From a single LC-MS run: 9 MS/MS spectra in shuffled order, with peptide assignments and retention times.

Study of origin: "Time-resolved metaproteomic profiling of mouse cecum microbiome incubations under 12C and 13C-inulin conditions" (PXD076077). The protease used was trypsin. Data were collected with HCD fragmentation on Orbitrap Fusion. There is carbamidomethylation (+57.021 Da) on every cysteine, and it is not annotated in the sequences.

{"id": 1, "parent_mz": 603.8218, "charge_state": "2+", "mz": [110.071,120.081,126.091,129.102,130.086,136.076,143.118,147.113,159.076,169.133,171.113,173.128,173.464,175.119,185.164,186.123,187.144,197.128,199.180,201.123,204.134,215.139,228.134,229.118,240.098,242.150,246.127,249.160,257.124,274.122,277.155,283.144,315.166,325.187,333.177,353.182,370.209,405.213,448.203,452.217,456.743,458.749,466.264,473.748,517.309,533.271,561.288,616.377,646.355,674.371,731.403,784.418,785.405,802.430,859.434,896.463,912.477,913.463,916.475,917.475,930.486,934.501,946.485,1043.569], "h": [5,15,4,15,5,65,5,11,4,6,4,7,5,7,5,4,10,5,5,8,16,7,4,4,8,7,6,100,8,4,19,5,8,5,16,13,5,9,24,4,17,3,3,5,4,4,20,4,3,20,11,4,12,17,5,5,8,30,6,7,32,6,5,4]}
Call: YIQQLIDEGK [99%]
Explained peaks:
y1 147.11
y2 204.13
y3 333.18
y4 448.20
y5 561.29
y6 674.37
y7 802.43
y8 930.49
y9 1043.57
b2 277.16
b3 405.21
b4 533.27
b5 646.36
y1-H2O 129.10
y1-NH3 130.09
y2-H2O 186.12
y3-H2O 315.17
y7-H2O 784.42
y7-NH3 785.41
y8-H2O 912.48
y8-NH3 913.46
y8-H2O++ 456.74
a2 249.16
int. ID-CO 201.12
int. ID 229.12
int. IQ 242.15
int. QQ 257.12
int. IQQ 370.21
imm Y 136.08
Eluted at 35.0 min

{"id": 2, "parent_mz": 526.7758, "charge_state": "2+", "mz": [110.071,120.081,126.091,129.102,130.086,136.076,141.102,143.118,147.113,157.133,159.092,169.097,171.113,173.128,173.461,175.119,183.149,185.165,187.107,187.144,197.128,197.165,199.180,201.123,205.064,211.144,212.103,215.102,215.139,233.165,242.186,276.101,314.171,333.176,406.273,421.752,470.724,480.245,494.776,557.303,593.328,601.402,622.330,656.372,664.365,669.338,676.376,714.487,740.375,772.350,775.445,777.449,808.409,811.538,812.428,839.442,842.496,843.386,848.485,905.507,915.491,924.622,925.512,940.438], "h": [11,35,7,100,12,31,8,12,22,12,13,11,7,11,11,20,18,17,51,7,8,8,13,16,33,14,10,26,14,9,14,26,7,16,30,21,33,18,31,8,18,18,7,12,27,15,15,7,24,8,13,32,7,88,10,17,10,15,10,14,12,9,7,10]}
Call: M[Oxidation]GALALFGEK [99%]
Explained peaks:
y1 147.11
y3 333.18
y4 480.25
y5 593.33
y6 664.37
y7 777.45
y8 848.49
y9 905.51
b2 205.06
b3 276.10
y1-H2O 129.10
y1-NH3 130.09
b3-CH4SO 212.10
b7-CH4SO 656.37
p-CH4SO++ 494.78
imm F 120.08
Eluted at 43.1 min

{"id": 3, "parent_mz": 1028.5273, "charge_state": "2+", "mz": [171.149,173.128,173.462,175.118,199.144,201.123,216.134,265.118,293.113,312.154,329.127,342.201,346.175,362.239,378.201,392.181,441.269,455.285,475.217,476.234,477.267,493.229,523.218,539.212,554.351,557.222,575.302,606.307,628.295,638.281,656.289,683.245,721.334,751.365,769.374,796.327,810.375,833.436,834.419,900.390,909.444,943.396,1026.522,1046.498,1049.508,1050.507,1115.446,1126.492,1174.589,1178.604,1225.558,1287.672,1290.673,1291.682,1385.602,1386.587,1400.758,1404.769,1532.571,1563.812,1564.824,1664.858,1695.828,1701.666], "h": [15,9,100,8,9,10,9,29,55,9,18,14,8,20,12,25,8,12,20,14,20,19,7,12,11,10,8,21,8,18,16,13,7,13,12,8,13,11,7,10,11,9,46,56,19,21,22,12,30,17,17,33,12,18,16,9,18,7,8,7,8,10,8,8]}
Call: YEVTYIIKPDIDEDSKK [99%]
Explained peaks:
y3 362.24
y4 477.27
y5 606.31
y6 721.33
y7 834.42
y9 1046.50
y10 1174.59
y11 1287.67
y12 1400.76
y13 1563.81
y14 1664.86
b2 293.11
b3 392.18
b4 493.23
b5 656.29
b6 769.37
b4-H2O 475.22
b5-H2O 638.28
b6-H2O 751.37
a2 265.12
a5 628.30
int. VT-CO 173.13
int. VT 201.12
int. SK 216.13
int. TYI 378.20
y13 isotope 1564.82
Eluted at 40.2 min

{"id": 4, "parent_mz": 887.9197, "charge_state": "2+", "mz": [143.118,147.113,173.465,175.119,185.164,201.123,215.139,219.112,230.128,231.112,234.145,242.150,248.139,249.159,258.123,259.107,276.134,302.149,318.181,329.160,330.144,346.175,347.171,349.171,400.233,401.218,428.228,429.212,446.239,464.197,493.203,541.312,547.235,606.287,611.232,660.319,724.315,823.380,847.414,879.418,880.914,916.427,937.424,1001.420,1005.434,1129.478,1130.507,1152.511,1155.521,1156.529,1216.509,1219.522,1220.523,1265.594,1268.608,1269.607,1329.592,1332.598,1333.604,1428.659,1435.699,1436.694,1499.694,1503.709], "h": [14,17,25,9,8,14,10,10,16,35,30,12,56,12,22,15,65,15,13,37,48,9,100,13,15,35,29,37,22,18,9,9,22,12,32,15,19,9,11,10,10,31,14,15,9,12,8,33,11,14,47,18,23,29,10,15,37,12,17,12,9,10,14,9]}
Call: QFAVLSQNYIM[Oxidation]DDSK [99%]
Explained peaks:
y1 147.11
y2 234.15
y3 349.17
y4 464.20
y5 611.23
y6 724.32
y8 1001.42
y9 1129.48
y10 1216.51
y11 1329.59
y12 1428.66
y13 1499.69
b2 276.13
b3 347.17
b4 446.24
y5-CH4SO 547.24
y6-CH4SO 660.32
y7-CH4SO 823.38
y8-CH4SO 937.42
y10-CH4SO 1152.51
y11-CH4SO 1265.59
y13-CH4SO 1435.70
b2-H2O 258.12
b2-NH3 259.11
b3-H2O 329.16
b3-NH3 330.14
b4-H2O 428.23
b4-NH3 429.21
b5-H2O 541.31
a2 248.14
int. LS 201.12
int. FA 219.11
int. FAV 318.18
int. SQNY 493.20
y13-CH4SO isotope 1436.69
Eluted at 49.8 min

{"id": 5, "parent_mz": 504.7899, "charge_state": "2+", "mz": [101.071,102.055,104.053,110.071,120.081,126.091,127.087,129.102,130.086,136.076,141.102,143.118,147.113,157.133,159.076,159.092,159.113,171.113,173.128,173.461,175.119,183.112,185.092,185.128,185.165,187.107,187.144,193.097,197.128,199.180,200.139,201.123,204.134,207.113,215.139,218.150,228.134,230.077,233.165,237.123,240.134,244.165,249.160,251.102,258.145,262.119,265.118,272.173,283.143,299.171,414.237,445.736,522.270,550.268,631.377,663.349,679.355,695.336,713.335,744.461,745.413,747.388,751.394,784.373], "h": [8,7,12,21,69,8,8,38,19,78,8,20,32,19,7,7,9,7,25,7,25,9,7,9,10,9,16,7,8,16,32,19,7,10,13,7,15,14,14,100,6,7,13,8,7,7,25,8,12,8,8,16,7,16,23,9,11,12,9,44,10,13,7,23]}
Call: TYLAQTLAK [98%]
Explained peaks:
y1 147.11
y2 218.15
y6 631.38
y7 744.46
b2 265.12
y1-H2O 129.10
y1-NH3 130.09
y2-H2O 200.14
y2-NH3 201.12
a2 237.12
int. LAQT 414.24
imm Q 101.07
imm Y 136.08
Eluted at 23.7 min

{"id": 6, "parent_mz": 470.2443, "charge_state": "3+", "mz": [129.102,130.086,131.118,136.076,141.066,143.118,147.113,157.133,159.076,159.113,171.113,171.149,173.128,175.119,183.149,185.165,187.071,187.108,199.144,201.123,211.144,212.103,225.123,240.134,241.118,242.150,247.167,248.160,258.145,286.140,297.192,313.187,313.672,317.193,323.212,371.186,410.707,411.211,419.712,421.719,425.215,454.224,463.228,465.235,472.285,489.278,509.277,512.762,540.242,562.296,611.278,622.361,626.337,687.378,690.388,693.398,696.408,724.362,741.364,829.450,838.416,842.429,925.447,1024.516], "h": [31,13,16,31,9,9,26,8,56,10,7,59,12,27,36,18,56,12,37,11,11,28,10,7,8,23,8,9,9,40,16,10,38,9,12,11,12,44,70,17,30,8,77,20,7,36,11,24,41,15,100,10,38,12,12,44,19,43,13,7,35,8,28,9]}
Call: DAVVVSPDHGGVTR [99%]
Explained peaks:
y1 175.12
y5 489.28
y6 626.34
y6++ 313.67
y7 741.36
y7++ 371.19
y8 838.42
y8++ 419.71
y9 925.45
y9++ 463.23
y10 1024.52
y10++ 512.76
y11++ 562.30
b2 187.07
b3 286.14
y8-H2O++ 410.71
y9-H2O++ 454.22
a2 159.08
a3 258.15
Eluted at 15.1 min

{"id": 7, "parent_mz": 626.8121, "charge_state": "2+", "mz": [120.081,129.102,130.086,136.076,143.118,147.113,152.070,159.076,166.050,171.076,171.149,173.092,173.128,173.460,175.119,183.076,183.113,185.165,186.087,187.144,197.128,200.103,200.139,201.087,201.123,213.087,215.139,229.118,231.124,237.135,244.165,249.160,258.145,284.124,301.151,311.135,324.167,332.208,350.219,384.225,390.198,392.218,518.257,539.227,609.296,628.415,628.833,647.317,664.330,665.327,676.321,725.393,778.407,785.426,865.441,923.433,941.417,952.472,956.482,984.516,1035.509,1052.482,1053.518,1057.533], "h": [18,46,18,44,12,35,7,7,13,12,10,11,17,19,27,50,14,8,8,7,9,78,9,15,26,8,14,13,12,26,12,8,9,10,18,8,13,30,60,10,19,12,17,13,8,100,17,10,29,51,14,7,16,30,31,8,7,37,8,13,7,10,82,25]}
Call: AQTSSIFQNEK [99%]
Explained peaks:
y1 147.11
y3 390.20
y4 518.26
y5 665.33
y6 778.41
y7 865.44
y8 952.47
y9 1053.52
b2 200.10
b3 301.15
y1-H2O 129.10
y1-NH3 130.09
y2-H2O 258.15
y5-H2O 647.32
y9-H2O 1035.51
b2-NH3 183.08
b3-NH3 284.12
imm F 120.08
Eluted at 17.4 min

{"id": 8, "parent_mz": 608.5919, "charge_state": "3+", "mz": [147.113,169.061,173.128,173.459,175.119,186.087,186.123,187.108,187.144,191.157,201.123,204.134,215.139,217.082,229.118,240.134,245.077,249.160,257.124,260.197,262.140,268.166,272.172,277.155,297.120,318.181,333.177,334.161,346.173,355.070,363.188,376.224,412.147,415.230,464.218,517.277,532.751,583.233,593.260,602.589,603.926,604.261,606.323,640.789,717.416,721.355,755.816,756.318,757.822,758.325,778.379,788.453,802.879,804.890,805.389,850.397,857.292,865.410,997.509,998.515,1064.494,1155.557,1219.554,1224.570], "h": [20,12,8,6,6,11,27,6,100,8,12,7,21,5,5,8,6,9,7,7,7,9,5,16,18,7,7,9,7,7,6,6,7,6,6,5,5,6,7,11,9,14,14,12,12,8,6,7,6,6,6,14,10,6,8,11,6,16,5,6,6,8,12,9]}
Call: QGQDDSEDVEKEMADK [99%]
Explained peaks:
y1 147.11
y2 262.14
y3 333.18
y4 464.22
y5 593.26
y6 721.36
y7 850.40
y9 1064.49
y9++ 532.75
y11++ 640.79
y13++ 755.82
b2 186.09
b2-NH3 169.06
b3-NH3 297.12
b4-NH3 412.15
b8-H2O 857.29
p-H2O+++ 602.59
y13++ isotope 756.32
Eluted at 19.6 min

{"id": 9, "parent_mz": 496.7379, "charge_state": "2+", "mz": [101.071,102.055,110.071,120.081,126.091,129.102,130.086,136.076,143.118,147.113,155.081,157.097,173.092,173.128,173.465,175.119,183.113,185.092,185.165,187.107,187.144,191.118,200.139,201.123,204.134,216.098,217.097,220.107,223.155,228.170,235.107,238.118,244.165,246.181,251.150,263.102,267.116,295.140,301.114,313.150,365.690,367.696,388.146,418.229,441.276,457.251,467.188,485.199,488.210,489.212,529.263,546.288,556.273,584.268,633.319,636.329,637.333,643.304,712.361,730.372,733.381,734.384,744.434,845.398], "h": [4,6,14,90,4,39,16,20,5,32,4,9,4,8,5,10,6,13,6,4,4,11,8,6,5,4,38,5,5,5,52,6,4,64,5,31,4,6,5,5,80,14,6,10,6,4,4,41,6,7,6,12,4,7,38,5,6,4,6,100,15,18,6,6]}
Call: FDPSQGDVK [99%]
Explained peaks:
y1 147.11
y2 246.18
y4 418.23
y5 546.29
y6 633.32
y7 730.37
y7++ 365.69
y8 845.40
b2 263.10
y1-H2O 129.10
y1-NH3 130.09
y2-H2O 228.17
y5-NH3 529.26
y7-H2O 712.36
a2 235.11
int. PS-CO 157.10
int. PS 185.09
int. SQ 216.10
int. PSQ-H2O 295.14
int. QGD 301.11
int. PSQ 313.15
int. SQGD 388.15
int. PSQGD 485.20
int. PSQGDV 584.27
imm Q 101.07
imm F 120.08
Eluted at 14.1 min